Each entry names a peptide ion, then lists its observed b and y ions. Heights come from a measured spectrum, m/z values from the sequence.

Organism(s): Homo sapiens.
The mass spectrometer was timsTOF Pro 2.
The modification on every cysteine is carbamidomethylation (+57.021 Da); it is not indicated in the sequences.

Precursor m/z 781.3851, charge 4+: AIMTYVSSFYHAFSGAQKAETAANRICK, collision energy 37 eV
316.169 (31) = b3
417.217 (80) = b4
567.290 (36) = y10^2
580.280 (42) = b5
631.338 (11) = y11^2
679.348 (10) = b6
690.372 (63) = y5
730.886 (37) = y13^2
759.396 (23) = y14^2
761.409 (10) = y6
766.380 (37) = b7
832.446 (23) = y7
867.403 (100) = b16^2
876.447 (48) = y16^2
911.965 (11) = y17^2
933.493 (19) = y8
980.495 (49) = y18^2
1000.481 (10) = b9
1062.026 (20) = y19^2
1062.536 (35) = y9
1133.573 (9) = y10
1135.560 (39) = y20^2
1179.076 (9) = y21^2
1222.592 (48) = y22^2
1272.127 (27) = y23^2
1389.727 (9) = y12
1469.702 (11) = y26^2

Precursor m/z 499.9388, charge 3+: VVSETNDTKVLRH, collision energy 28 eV
199.144 (9) = b2
286.176 (4) = b3
312.178 (19) = y2
377.240 (29) = y6^2
415.219 (7) = b4
425.262 (30) = y3
434.754 (23) = y7^2
491.775 (30) = y8^2
516.266 (4) = b5
524.330 (54) = y4
537.277 (10) = b10^2
542.299 (76) = y9^2
606.820 (24) = y10^2
650.336 (100) = y11^2
652.425 (30) = y5
699.870 (26) = y12^2
753.473 (29) = y6
868.500 (29) = y7
974.479 (5) = b9
982.543 (29) = y8
1083.591 (10) = y9
1212.633 (5) = y10

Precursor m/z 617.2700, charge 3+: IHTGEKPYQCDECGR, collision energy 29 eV
251.150 (50) = b2
392.171 (40) = y3
462.669 (60) = y7^2
521.214 (100) = y4
538.262 (64) = b5
544.200 (98) = y8^2
592.727 (70) = y9^2
636.241 (20) = y5
656.774 (94) = y10^2
796.271 (82) = y6
800.330 (22) = y13^2
924.330 (78) = y7
1184.446 (50) = y9

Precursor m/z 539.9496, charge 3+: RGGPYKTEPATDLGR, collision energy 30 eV
345.224 (45) = y3
368.204 (23) = b4
380.709 (77) = b7^2
460.251 (49) = y4
531.267 (53) = b5
561.299 (72) = y5
632.336 (52) = y6
659.362 (100) = b6
729.389 (34) = y7
731.370 (52) = y14^2
760.410 (12) = b7
889.453 (46) = b8
959.479 (27) = y9

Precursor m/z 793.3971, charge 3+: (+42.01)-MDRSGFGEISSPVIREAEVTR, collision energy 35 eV
375.235 (100) = y3
585.336 (28) = y10^2
672.367 (48) = y12^2
728.910 (88) = y13^2
793.431 (78) = y14^2
895.476 (42) = y16^2
922.372 (42) = b8
923.987 (70) = y17^2
1002.478 (88) = b18^2
1102.536 (44) = b20^2
1209.521 (42) = b11

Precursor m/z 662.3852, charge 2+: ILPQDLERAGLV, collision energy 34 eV
515.330 (100) = y5
567.314 (20) = b5
644.373 (71) = y6
757.457 (88) = y7
872.484 (75) = y8
1000.542 (80) = y9
1097.595 (88) = y10

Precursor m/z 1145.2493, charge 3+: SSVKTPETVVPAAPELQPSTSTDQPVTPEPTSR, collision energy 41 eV
460.251 (98) = y4
492.261 (41) = y9^2
634.348 (40) = b13^2
686.347 (81) = y6
850.410 (19) = y16^2
867.967 (60) = b17^2
983.516 (36) = y9
1010.534 (46) = b20^2
1028.562 (73) = b10
1084.029 (16) = y20^2
1119.548 (73) = y21^2
1162.087 (100) = b23^2
1196.652 (67) = b12
1203.593 (67) = y23^2
1226.116 (16) = b24^2
1226.601 (63) = y11
1267.689 (54) = b13
1374.701 (16) = b27^2
1414.681 (21) = y13
1487.748 (19) = b29^2
1699.813 (21) = y16

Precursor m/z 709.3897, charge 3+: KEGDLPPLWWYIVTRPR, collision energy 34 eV
430.193 (52) = b4
518.777 (10) = b9^2
529.320 (20) = y4
543.277 (10) = b5
545.811 (27) = y8^2
611.816 (10) = b10^2
628.389 (9) = y5
638.851 (19) = y9^2
695.393 (33) = y10^2
741.473 (27) = y6
743.919 (20) = y11^2
749.890 (23) = b12^2
792.446 (83) = y12^2
848.988 (46) = y13^2
850.467 (52) = b8
904.536 (27) = y7
906.501 (20) = y14^2
935.012 (67) = y15^2
999.533 (100) = y16^2
1036.546 (18) = b9
1090.616 (34) = y8
1222.625 (18) = b10
1486.832 (8) = y11

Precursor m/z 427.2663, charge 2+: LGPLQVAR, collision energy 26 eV
268.166 (54) = b3
345.224 (53) = y3
473.283 (100) = y4
586.367 (78) = y5
683.420 (60) = y6
740.441 (82) = y7

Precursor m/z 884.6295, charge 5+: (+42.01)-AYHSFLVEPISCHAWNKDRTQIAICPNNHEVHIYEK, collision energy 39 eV
414.177 (12) = b3
430.719 (30) = b7^2
439.219 (12) = y3
501.209 (29) = b4
527.769 (58) = y8^2
543.766 (55) = b9^2
552.303 (75) = y4
584.791 (100) = y9^2
648.278 (26) = b5
689.362 (12) = y5
761.362 (38) = b6
792.369 (26) = b13^2
860.430 (50) = b7
917.473 (12) = y7
918.957 (56) = y15^2
989.473 (49) = b8
1041.996 (34) = b17^2
1054.532 (12) = y8
1199.609 (14) = b10
1379.670 (27) = y11
1418.701 (34) = y23^2
1446.672 (16) = b12
1610.762 (49) = y26^2

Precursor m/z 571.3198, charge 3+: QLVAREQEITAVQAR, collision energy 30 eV
374.215 (11) = y3
473.283 (51) = y4
477.754 (57) = b8^2
544.320 (48) = y5
620.338 (90) = b11^2
645.368 (83) = y6
650.852 (29) = y11^2
686.371 (79) = y12^2
697.399 (11) = b6
735.905 (100) = y13^2
758.452 (23) = y7
792.447 (24) = y14^2
887.495 (42) = y8
954.500 (42) = b8
1067.584 (25) = b9

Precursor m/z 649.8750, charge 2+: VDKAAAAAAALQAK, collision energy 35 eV
215.103 (34) = b2
218.150 (81) = y2
343.198 (29) = b3
346.208 (15) = y3
414.235 (44) = b4
459.293 (36) = y4
485.272 (46) = b5
530.330 (88) = y5
556.309 (14) = b6
601.367 (61) = y6
627.346 (54) = b7
672.404 (29) = y7
698.383 (32) = b8
743.441 (59) = y8
769.420 (32) = b9
814.478 (39) = y9
840.457 (12) = b10
885.515 (100) = y10
953.541 (52) = b11
956.552 (55) = y11
1081.600 (66) = b12
1199.674 (12) = y13

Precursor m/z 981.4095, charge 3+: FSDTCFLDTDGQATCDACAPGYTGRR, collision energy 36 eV
403.717 (68) = y7^2
451.182 (60) = b4
554.769 (16) = y10^2
611.213 (35) = b5
612.283 (100) = y11^2
758.281 (17) = b6
871.365 (38) = b7
978.918 (36) = y18^2
1036.431 (17) = y19^2
1092.974 (65) = y20^2
1166.508 (94) = y21^2
1202.467 (33) = b10
1223.559 (40) = y11
1246.523 (83) = y22^2
1354.560 (38) = y24^2
1458.584 (40) = b13